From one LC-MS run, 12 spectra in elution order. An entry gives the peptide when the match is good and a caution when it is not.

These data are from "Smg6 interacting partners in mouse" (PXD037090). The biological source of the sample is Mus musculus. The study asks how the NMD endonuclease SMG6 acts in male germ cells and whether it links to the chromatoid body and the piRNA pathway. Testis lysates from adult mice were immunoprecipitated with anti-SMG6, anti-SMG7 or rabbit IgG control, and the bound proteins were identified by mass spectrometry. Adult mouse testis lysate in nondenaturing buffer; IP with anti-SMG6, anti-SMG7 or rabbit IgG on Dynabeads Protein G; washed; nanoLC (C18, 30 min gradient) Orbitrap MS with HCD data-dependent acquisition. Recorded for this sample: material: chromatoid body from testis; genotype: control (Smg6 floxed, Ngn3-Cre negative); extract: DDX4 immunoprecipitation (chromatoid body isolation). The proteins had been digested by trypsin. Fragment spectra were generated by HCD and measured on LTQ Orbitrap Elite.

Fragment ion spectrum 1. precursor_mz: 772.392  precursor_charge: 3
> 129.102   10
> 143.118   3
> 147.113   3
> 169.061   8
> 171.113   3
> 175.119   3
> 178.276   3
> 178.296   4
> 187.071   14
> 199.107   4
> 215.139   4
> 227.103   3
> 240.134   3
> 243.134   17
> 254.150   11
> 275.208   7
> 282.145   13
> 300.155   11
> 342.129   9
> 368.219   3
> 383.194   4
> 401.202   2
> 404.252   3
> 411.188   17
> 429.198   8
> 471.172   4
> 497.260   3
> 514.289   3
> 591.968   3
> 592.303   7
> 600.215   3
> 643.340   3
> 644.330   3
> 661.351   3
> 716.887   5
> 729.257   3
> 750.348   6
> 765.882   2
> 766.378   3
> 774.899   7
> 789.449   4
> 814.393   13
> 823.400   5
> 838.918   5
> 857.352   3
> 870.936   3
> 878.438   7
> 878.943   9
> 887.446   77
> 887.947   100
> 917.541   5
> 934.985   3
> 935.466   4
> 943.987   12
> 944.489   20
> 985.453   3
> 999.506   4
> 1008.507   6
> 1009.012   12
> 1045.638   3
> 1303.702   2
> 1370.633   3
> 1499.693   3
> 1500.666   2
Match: no peptide assigned

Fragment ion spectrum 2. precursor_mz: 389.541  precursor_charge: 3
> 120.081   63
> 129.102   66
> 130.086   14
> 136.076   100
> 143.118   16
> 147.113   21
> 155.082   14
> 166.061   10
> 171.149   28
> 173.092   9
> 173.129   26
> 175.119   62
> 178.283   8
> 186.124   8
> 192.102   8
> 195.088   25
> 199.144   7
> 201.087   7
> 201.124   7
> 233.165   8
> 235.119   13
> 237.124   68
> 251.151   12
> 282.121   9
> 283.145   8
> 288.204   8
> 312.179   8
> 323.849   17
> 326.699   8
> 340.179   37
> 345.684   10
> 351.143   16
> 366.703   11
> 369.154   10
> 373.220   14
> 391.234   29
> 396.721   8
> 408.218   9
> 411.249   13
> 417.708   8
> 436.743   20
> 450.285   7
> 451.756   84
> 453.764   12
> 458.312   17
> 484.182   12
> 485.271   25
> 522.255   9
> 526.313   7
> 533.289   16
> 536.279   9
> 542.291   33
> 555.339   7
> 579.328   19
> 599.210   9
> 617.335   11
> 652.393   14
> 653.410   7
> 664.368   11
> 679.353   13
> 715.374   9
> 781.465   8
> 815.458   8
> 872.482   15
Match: TYGIC[+57.0215]GAIRR (70%)
Annotated peaks: 136.076 [imm Y], 175.119 [y1], 237.124 [a2], 366.703 [y6²⁺], 451.756 [y8²⁺], 533.289 [y9²⁺], 555.339 [y5-NH3], 715.374 [y6-NH3]

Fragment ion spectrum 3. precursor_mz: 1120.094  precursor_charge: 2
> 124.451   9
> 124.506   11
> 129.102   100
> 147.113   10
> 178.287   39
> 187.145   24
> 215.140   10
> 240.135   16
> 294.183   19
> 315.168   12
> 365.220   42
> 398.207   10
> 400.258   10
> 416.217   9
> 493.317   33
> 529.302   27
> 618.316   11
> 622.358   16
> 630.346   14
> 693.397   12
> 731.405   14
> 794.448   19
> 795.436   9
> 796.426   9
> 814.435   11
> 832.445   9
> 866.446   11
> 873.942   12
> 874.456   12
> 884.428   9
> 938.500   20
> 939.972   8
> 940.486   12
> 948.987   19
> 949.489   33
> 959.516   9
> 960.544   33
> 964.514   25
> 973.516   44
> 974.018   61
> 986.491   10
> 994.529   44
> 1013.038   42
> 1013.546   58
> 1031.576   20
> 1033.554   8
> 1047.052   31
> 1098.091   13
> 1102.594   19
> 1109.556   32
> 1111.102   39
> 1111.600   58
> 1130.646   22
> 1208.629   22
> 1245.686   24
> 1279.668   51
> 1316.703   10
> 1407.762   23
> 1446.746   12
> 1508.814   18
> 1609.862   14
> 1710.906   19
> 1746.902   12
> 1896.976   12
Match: unidentified

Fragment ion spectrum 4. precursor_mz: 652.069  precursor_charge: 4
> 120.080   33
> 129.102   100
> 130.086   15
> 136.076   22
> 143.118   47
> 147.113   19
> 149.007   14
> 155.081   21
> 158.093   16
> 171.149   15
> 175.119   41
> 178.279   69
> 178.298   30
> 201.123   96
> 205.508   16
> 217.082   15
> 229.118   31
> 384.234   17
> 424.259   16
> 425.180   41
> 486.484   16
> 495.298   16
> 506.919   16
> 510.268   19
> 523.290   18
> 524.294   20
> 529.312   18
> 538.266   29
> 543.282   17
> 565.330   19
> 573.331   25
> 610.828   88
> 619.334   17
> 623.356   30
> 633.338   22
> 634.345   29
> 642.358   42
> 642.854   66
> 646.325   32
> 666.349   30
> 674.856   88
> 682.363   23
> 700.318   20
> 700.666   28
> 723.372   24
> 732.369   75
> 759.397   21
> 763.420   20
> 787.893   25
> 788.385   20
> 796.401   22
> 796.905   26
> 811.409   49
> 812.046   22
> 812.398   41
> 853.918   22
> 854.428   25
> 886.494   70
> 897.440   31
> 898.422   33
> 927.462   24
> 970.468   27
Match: not identified

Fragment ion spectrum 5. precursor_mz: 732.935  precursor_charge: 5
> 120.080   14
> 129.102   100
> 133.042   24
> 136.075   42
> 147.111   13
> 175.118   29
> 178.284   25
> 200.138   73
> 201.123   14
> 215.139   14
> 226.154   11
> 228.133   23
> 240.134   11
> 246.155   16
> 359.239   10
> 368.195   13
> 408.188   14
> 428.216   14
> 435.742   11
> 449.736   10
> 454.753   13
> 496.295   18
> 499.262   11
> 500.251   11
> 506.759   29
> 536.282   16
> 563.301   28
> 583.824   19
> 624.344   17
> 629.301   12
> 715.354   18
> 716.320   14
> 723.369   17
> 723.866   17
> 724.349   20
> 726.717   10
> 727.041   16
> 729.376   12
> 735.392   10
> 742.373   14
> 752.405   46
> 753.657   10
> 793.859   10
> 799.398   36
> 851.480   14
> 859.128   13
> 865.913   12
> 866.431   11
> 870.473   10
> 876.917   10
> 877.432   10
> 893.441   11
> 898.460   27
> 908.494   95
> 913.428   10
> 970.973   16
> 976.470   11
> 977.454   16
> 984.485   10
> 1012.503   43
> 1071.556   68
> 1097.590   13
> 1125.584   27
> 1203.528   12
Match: no peptide assigned

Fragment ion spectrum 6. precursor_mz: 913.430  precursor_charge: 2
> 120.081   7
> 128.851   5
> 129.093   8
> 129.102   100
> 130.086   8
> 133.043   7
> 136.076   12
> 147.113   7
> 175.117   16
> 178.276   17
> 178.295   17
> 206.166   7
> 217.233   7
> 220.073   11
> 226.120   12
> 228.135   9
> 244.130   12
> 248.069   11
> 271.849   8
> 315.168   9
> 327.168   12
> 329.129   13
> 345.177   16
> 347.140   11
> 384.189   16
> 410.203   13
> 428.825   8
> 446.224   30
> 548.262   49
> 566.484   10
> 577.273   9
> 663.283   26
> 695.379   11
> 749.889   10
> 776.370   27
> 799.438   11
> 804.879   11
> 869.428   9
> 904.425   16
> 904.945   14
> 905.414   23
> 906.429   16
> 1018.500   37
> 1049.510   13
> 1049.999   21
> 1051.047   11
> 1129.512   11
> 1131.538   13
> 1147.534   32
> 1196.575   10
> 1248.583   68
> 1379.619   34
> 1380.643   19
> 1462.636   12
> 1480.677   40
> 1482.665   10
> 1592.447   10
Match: no reliable match

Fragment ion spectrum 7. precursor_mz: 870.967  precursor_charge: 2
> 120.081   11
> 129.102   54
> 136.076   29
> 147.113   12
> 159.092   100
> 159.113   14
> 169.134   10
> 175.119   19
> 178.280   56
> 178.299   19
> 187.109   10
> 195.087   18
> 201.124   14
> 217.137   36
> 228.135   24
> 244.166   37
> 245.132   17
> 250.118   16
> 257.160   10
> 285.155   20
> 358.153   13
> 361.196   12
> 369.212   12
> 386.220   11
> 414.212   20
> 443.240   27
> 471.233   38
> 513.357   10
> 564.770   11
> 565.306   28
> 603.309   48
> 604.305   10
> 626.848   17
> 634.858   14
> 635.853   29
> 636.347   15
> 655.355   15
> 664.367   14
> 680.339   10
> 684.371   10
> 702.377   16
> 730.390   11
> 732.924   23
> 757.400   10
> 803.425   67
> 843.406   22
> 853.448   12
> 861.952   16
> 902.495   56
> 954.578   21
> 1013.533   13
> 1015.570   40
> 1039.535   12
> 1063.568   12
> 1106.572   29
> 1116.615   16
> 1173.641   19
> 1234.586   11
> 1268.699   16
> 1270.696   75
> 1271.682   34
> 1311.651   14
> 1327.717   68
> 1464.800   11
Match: no confident match

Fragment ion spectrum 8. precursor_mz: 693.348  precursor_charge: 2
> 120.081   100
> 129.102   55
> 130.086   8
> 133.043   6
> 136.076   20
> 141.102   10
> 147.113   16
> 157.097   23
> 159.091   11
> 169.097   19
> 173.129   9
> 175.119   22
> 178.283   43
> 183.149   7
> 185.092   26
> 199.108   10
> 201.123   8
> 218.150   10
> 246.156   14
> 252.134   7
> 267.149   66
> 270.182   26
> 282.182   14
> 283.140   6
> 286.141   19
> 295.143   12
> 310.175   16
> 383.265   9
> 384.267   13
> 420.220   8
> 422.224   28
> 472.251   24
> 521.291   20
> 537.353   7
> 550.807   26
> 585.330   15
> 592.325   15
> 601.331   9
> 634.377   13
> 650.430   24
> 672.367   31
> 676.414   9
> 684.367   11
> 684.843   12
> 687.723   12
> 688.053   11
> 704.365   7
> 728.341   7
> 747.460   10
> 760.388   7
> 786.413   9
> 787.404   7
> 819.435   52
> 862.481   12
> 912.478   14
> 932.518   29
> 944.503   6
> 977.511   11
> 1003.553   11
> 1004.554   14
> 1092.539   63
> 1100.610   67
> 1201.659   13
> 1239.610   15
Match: KSLQNFTLC[+57.0215]M[+15.9949]K (65%)
Annotated peaks: 120.081 [imm F], 129.102 [y1-H2O], 130.086 [y1-NH3], 133.043 [imm C(cam)], 147.113 [y1], 199.108 [b2-NH3], 819.435 [b7], 932.518 [b8]

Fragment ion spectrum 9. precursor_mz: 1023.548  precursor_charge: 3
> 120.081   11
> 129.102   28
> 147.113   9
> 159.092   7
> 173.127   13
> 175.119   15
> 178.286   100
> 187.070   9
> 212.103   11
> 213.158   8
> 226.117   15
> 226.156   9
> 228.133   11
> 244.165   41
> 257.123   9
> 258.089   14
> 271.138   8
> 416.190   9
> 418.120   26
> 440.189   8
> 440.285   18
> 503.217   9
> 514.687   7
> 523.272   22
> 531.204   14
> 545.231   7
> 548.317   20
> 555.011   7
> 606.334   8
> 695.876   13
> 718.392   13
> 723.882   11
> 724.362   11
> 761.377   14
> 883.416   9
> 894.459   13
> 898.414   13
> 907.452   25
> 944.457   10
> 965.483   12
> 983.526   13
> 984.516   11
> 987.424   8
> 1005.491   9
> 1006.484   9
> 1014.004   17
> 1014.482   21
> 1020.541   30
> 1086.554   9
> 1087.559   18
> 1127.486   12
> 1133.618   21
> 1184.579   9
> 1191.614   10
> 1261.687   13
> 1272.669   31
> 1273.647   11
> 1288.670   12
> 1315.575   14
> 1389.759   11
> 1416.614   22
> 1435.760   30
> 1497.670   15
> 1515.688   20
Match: no confident match

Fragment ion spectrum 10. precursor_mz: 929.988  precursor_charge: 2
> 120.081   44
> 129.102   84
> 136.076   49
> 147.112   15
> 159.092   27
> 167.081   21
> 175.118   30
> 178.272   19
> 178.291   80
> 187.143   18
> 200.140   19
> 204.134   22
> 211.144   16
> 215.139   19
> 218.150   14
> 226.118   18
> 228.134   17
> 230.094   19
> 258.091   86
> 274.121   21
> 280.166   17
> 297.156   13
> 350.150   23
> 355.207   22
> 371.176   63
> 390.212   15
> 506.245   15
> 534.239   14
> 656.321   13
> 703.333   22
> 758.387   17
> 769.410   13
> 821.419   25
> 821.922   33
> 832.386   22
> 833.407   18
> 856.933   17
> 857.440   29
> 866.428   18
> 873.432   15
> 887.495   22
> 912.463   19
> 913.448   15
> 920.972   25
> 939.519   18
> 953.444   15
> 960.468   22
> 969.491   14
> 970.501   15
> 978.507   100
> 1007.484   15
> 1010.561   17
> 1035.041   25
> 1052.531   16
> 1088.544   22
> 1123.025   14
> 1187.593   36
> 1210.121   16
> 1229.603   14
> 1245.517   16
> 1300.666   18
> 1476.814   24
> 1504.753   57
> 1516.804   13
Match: unknown

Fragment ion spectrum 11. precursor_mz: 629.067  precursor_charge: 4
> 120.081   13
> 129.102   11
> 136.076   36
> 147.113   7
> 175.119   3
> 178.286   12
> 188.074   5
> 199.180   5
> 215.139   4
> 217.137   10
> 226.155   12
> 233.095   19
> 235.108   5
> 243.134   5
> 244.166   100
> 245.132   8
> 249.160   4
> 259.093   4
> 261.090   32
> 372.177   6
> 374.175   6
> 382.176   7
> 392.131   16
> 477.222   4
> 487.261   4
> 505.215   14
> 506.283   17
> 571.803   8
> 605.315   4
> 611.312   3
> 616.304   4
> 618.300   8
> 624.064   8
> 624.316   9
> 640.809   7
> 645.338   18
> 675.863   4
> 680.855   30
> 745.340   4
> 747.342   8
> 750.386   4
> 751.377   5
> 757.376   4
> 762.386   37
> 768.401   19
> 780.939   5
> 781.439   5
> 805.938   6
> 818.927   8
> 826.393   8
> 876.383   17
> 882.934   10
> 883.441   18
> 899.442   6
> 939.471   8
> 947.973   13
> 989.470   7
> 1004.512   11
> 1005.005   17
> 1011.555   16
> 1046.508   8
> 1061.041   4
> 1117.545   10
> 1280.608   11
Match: MEMLIEELYAFMPAKNNKDPK isolated at M+1 (90%)
Theoretical neutral mass: 2511.2212 Da
Annotated peaks: 120.081 [imm F], 129.102 [y1-H2O], 136.076 [imm Y], 147.113 [y1], 215.139 [int(IE-CO)], 217.137 [int(ML-CO)], 226.155 [y2-H2O], 233.095 [a2], 235.108 [int(YA)], 243.134 [int(IE)], 244.166 [y2], 245.132 [int(ML)], 259.093 [int(EE)], 261.090 [b2], 372.177 [int(IEE)], 374.175 [int(EML)], 382.176 [int(YAF)], 392.131 [b3], 477.222 [a4], 487.261 [int(EMLI)], 505.215 [b4], 506.283 [y9²⁺], 571.803 [y10²⁺], 618.300 [b5], 624.316 [p-H2O⁴⁺], 645.338 [y11²⁺], 680.855 [y12²⁺], 747.342 [b6], 762.386 [y13²⁺], 818.927 [y14²⁺], 876.383 [b7], 899.442 [b15²⁺], 947.973 [y16²⁺], 989.470 [b8], 1004.512 [y17²⁺], 1005.005 [y17²⁺ iso1], 1011.555 [y9]

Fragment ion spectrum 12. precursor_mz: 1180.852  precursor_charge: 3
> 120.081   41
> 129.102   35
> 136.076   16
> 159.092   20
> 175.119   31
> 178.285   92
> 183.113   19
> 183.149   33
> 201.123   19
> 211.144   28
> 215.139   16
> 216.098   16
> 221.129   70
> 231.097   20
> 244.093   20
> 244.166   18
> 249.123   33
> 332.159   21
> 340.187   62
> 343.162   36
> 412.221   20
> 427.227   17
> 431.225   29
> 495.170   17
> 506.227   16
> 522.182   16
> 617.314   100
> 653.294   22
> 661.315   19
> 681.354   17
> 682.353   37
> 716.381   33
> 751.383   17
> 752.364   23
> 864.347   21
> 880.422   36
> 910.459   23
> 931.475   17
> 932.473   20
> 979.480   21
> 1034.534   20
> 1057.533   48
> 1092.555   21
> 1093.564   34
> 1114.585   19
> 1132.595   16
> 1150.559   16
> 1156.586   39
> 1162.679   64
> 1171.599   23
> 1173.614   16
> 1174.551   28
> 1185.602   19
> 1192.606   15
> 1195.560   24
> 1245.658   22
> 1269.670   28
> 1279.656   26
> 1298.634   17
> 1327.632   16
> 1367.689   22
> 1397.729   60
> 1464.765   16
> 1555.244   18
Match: not identified